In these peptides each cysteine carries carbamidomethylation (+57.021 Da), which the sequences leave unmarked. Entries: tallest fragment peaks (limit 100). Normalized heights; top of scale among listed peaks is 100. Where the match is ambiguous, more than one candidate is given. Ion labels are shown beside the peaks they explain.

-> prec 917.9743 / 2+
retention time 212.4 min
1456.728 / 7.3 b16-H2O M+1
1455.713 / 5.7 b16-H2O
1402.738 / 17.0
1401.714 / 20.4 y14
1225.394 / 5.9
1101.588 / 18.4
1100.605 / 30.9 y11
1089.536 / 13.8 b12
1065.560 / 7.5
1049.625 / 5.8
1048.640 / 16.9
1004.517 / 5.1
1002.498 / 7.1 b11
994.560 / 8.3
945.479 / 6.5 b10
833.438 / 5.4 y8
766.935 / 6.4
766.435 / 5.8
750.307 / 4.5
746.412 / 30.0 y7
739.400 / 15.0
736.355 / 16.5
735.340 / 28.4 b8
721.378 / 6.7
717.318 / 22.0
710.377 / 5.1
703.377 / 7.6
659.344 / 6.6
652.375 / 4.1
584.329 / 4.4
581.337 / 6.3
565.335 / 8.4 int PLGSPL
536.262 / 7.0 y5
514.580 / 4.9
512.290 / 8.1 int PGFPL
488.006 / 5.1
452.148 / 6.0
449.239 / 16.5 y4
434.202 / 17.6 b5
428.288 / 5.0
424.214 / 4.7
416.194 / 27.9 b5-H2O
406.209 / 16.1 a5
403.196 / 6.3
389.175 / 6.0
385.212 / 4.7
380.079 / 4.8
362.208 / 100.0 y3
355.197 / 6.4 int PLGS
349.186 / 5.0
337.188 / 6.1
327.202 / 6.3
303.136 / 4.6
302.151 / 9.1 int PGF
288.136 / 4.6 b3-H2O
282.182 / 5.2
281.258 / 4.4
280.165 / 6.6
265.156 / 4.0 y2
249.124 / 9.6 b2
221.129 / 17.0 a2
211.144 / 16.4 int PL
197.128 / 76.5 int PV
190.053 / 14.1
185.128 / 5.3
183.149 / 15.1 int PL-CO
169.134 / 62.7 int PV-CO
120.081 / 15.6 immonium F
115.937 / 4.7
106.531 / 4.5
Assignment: TFGGAPGFPLGSPLSSPVF
Assignment confidence: very strong, 99%
Monoisotopic mass: 1833.9301 Da
Error: +2.1 ppm
Species: Homo sapiens
Measured neutral mass: 1833.934 Da

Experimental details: Biological source: Homo sapiens. Recorded for this sample: material: prostate tissue, FFPE radical prostatectomy; extract: whole cell protein extract, FASP digest; method: super-SILAC spike-in, SAX fractionation, Q Exactive. The data were collected using HCD fragmentation.